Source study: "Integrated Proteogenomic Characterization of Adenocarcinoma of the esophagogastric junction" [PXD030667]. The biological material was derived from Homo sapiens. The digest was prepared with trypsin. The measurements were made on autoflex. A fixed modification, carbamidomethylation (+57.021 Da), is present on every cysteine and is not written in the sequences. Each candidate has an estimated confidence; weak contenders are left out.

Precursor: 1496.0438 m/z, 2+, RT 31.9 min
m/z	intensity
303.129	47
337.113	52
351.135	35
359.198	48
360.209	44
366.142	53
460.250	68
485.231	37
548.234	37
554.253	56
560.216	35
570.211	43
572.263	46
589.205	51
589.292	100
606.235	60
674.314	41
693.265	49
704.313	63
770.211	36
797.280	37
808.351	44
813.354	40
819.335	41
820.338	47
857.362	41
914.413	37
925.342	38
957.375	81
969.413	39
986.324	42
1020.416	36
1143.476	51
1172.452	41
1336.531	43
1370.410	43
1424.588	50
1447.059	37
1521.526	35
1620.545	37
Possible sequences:
* SISQSSTDSYSSAASYT[Phospho]DS[Phospho]SDDETSPR 15%
* SISQSSTDSYSSAASYT[Phospho]DSS[Phospho]DDETSPR 10%
* SISQSSTDSYSSAASYTDS[Phospho]S[Phospho]DDETSPR 10%
* SISQSSTDSYSSAAS[Phospho]YTDS[Phospho]SDDETSPR 10%
Localization is not certain.
Interpreted peaks for the leading candidate:
- 359.198: y3 +SPR
- 460.250: y4 +T
- 589.292: y5 +E
- 704.313: y6 +D
- 819.335: y7 +D
- 1143.476: b11
- 1521.526: y13-H3PO4
- 485.231: b5-H2O
- 572.263: b6-H2O
- 1447.059: parent-H3PO4 2+
- 303.129: internal SQS